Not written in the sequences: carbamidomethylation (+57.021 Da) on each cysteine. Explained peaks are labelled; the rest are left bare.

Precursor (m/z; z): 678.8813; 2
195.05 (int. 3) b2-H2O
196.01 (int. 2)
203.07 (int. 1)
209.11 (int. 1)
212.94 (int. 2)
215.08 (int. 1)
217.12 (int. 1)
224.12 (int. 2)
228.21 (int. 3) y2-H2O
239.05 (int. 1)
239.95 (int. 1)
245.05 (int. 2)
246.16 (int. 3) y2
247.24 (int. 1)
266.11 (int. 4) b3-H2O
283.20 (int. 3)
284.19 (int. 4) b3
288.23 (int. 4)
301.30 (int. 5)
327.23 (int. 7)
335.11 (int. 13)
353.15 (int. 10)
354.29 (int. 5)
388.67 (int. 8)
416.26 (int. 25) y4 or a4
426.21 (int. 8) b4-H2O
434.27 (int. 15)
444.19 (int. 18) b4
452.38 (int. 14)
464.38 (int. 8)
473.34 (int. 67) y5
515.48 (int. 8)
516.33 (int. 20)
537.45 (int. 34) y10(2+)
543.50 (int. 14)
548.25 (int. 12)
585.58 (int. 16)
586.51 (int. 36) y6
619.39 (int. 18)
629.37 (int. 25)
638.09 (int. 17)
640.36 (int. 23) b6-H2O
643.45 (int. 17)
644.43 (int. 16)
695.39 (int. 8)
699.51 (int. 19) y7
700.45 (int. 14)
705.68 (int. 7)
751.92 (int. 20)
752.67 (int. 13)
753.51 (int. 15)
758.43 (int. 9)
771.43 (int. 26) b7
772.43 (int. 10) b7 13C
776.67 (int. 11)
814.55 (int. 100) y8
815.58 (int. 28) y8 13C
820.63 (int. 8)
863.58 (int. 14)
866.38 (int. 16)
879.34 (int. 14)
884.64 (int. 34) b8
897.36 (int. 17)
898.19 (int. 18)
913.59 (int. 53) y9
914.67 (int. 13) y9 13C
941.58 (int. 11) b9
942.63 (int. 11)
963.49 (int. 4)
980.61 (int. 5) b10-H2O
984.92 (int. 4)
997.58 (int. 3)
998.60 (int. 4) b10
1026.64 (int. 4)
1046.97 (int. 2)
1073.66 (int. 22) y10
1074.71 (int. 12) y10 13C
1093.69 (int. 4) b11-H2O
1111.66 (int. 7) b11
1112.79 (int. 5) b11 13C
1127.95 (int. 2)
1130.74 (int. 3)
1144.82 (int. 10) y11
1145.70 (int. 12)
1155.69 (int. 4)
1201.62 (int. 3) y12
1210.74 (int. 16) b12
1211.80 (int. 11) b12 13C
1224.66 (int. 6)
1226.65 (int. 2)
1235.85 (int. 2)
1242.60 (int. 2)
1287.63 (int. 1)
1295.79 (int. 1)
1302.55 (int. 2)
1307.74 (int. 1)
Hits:
1. [Acetyl]-LGACVDLLGGLVK	0.85
2. something unlisted	0.15
Modifications: acetylation on the N-terminus
Calculated mass: 1355.7483 Da
Mass error: -0.2 ppm
Explained intensity: 54%
Bond coverage: 12 of 12
Residues whose order the peaks leave open: none

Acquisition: organism=Arabidopsis thaliana. Proteolytic enzyme: trypsin. Spectrometer: LTQ Orbitrap Velos. Fragment tolerance: 0.5 m/z.